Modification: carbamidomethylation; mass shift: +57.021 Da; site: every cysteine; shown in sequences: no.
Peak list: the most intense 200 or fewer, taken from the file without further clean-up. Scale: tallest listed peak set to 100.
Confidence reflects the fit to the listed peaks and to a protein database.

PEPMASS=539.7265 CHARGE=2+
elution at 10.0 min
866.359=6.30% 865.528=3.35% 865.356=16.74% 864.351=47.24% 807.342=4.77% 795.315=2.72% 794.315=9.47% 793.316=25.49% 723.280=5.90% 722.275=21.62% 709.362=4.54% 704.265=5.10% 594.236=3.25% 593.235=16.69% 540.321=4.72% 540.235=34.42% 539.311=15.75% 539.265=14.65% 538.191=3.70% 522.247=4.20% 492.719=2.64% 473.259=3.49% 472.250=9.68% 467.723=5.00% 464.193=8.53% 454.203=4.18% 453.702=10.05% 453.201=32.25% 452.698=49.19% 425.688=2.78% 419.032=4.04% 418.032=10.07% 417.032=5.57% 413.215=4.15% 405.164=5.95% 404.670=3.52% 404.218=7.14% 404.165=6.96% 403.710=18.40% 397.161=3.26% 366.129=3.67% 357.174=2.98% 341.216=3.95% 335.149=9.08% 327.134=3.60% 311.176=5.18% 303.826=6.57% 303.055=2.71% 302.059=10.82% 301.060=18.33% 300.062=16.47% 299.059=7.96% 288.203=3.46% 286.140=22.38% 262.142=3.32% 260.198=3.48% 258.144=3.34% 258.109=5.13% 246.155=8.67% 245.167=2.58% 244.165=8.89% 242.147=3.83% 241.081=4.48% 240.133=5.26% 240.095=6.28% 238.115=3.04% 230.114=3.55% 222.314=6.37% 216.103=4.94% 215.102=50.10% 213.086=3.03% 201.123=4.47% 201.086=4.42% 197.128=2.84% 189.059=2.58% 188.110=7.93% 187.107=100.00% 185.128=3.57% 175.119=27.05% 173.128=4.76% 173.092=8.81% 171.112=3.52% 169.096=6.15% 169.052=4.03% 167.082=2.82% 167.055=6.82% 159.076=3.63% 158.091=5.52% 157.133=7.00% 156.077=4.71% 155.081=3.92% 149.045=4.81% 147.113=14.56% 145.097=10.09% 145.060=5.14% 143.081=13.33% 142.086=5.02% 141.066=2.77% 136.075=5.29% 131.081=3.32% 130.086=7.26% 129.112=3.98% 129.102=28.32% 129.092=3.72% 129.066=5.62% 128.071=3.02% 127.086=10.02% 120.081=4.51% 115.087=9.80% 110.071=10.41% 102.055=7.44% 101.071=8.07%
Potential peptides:
1. DVAAEEECR [99%]
Theoretical neutral mass: 1077.4397 Da
Precursor error: -1.1 ppm
Protein match: Zinc finger CCCH domain-containing protein 7A (ZC3H7A, Q8IWR0)
Precursor neutral mass: 1077.438 Da
Order taken from the database: D1-V2
Matched peaks: {"175.12": "y_1", "335.15": "y_2", "464.19": "y_3", "593.24": "y_4", "722.28": "y_5", "793.32": "y_6", "397.16": "y_6^2", "864.35": "y_7", "215.10": "b_2", "286.14": "b_3", "357.17": "b_4", "158.09": "y_1-17", "704.27": "y_5-18", "187.11": "a_2", "258.14": "a_3", "102.06": "E immonium", "129.11": "R immonium", "188.11": "a_2 isotope", "216.10": "b_2 isotope", "594.24": "y_4 isotope", "723.28": "y_5 isotope", "794.32": "y_6 isotope", "795.32": "y_6 2nd isotope", "865.36": "y_7 isotope", "866.36": "y_7 2nd isotope"}

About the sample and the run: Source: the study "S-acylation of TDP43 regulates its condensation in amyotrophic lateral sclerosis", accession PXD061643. Material from Homo sapiens was analysed. Experimental condition: strain: SH-SY5Y; material: cells; genotype: TurboID-TDP43 C244A mutant; extract: streptavidin pull-down. Enzyme used for proteolysis: trypsin. The peptide ions were fragmented by HCD; the mass spectrometer was Q Exactive.